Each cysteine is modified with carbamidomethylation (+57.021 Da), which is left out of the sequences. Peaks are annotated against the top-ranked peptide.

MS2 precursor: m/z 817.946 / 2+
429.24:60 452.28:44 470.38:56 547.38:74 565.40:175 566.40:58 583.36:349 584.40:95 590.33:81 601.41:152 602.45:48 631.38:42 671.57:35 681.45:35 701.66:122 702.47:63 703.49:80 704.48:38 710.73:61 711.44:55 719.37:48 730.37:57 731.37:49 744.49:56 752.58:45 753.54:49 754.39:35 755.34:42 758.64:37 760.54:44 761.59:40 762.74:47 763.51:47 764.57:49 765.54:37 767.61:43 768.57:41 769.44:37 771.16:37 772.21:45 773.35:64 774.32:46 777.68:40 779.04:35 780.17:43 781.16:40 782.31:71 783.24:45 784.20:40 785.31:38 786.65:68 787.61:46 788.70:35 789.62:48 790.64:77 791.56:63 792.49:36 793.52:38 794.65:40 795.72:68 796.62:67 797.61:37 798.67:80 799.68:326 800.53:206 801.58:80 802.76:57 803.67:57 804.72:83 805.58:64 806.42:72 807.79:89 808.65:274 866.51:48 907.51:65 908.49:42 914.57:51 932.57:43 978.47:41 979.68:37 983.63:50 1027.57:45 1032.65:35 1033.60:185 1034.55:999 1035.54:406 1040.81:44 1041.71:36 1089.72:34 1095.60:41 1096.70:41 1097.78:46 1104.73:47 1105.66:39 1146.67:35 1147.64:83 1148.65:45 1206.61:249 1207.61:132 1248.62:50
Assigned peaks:
590.33,y6
703.49,y7
866.51,y8
1034.55,y10
1147.64,y11
1248.62,y12
601.41,b6
932.57,b9
565.40,y11-H2O^2
583.36,b6-H2O
914.57,b9-H2O
1027.57,b10-H2O
584.40,b6-H2O iso1
602.45,b6 iso1
704.48,y7 iso1
1035.54,y10 iso1
1148.65,y11 iso1
Leading candidate: TLTATLPAYLN[+0.9840]ALSGK
Assignment confidence: 0.85
Not ruled out: anything else - 0.15
Modified residues: deamidation on N11
Molecular formula: C74H123N17O24
Calculated monoisotopic mass: 1633.8927 Da
Explained intensity: 35%
Backbone bonds with an ion: 6 of 15
Stretches of unproven order: T1-A4, P7-A8, N11-K16

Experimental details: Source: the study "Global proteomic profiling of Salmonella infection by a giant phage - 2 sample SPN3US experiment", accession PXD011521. The protease here was trypsin. What were the spectra measured on? LTQ Orbitrap Velos. Fragment masses are of low resolution, good to about 0.5 m/z.